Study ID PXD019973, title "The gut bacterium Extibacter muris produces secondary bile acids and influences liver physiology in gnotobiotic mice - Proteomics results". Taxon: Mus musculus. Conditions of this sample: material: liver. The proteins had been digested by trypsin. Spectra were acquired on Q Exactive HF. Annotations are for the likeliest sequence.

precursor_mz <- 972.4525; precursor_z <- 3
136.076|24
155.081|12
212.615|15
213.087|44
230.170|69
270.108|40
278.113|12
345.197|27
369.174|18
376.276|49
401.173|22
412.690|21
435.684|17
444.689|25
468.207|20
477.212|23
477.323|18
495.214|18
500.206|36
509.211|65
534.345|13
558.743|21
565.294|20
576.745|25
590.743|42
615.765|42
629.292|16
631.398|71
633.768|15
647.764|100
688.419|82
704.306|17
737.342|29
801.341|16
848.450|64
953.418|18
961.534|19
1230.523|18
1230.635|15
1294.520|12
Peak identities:
- y1 +K[TMT6plex], 376.276
- y2 +T, 477.323
- y3 +G, 534.345
- y4 +P, 631.398
- y5 +G, 688.419
- y6 +C[Carbamidomethyl], 848.450
- y7 +I, 961.534
- y10 +GPD, 1230.635
- b1 +[TMT6plex]-D, 345.197
- b3 +M[Oxidation]H, 629.292
- b5 +GD, 801.341
- b5^2, 401.173
- b6^2 +S, 444.689
- b7^2 +E, 509.211
- b8^2 +Y, 590.743
- b9 +N, 1294.520
- b9^2, 647.764
- b10^2 +I, 704.306
- b3-CH4SO, 565.294
- b5-CH4SO, 737.342
- b6-H2O^2, 435.684
- b7-CH4SO, 953.418
- b7-H2O^2, 500.206
- b9-CH4SO, 1230.523
- internal GP, 155.081
- internal PD, 213.087
- internal GPD, 270.108
- internal YN, 278.113
- Imm-Y, 136.076
- cleaved tag, 230.170
Ranking:
* [TMT6plex]-DM[Oxidation]HGDSEYNIMFGPDIC[Carbamidomethyl]GPGTK[TMT6plex], high
Monoisotopic mass: 2914.3341 Da; Mass error: +0.5 ppm; Observed mass: 2914.336 Da